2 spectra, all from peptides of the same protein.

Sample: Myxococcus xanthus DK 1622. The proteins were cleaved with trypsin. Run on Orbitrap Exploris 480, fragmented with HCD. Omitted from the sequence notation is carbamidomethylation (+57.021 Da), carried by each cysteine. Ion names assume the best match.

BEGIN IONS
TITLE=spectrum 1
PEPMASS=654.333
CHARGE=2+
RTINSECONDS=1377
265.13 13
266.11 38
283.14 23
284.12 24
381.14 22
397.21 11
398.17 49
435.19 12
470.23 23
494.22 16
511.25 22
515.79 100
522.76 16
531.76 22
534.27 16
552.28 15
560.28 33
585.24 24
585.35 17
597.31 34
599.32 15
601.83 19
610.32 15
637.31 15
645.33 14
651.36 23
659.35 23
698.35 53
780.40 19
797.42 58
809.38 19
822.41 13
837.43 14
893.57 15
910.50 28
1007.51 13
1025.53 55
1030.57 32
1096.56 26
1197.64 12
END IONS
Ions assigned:
y4: 470.23
y6: 698.35
y7: 797.42
y8: 910.50
y9: 1025.53
y10: 1096.56
y11 2+: 597.31
b3: 283.14
b4: 398.17
b5: 511.25
b6: 610.32
b10 2+: 531.76
y9-H2O: 1007.51
b3-H2O: 265.13
b3-NH3: 266.11
b4-NH3: 381.14
b5-NH3: 494.22
b10-H2O 2+: 522.76
prec-H2O 2+: 645.33
internal PAD: 284.12
internal PADL: 397.21
Candidate: NPADLVIDHSVQ [0.99]

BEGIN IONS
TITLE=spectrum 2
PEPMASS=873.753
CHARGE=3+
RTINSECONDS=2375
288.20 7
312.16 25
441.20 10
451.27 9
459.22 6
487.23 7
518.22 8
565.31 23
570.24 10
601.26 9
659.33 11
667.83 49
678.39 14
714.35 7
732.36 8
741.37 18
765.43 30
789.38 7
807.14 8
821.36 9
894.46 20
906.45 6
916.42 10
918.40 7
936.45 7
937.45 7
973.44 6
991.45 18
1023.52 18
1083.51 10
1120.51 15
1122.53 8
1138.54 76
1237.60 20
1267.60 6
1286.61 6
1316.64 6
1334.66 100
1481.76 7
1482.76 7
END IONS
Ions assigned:
y2: 288.20
y3: 451.27
y4: 565.31
y5: 678.39
y6: 765.43
y7: 894.46
y8: 1023.52
y10: 1237.60
y11: 1334.66
y11 2+: 667.83
y12 2+: 741.37
b8: 821.36
b10: 991.45
b11: 1138.54
y11-H2O: 1316.64
y11-NH3 2+: 659.33
y12-H2O 2+: 732.36
b9-H2O: 916.42
b10-H2O: 973.44
b11-H2O: 1120.51
b12-H2O: 1267.60
internal PVD: 312.16
internal PVDE: 441.20
internal FPVD: 459.22
internal PEYGA: 518.22
internal PVDEE: 570.24
Candidate: MAPEYGATIGFFPVDEESLNYLR [0.99]

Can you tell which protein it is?
Aconitate hydratase (acnA, Q1DCK3).

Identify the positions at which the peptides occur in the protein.
NPADLVIDHSVQ (119-130), MAPEYGATIGFFPVDEESLNYLR (300-322).

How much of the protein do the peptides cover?
Residues covered: 35; residues in the protein: 909; coverage: 4%.